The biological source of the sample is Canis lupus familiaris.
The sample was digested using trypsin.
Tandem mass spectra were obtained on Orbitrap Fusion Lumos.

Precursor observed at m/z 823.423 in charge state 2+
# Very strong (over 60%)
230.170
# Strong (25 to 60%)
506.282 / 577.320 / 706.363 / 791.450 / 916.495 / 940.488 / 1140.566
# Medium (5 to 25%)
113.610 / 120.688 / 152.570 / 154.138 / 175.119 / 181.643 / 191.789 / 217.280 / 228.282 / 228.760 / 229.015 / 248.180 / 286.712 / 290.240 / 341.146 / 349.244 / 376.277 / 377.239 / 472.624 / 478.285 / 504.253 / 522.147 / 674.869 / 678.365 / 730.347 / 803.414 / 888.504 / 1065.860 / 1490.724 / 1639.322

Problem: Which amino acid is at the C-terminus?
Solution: Arginine, symbol R.

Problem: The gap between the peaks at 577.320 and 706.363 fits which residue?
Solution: Between the peaks lies a gap of 129.043, matching glutamate (E), for which the residue mass is 129.043.

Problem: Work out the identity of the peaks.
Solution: 230.170 = whole tag, 706.363 = b(4), 940.488 = y(8), 506.282 = b(2), 916.495 = b(6), 577.320 = b(3), 1140.566 = y(10), 175.119 = y(1), 803.414 = b(5), 377.239 = b(1), 730.347 = y(6), 349.244 = a(1), 478.285 = a(2), 678.365 = a(4), 341.146 = int PEN, 504.253 = y(4), 888.504 = a(6)

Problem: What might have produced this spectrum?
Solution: [TMT6plex]-FEAEPLPENTNR
Confidence: 99%

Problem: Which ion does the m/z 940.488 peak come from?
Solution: The peak at m/z 940.488 is the ion y(8), which here means the last 8 residues (PLPENTNR), charge 1+.

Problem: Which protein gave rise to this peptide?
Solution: Phosphatidylinositol 4-kinase type 2 (A0A8C0TXE6), residues 328 to 339; it is shared, with other genes numbering 3.

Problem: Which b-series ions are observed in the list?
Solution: b1, b2, b3, b4, b5 and b6.

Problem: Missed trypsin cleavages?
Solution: None present.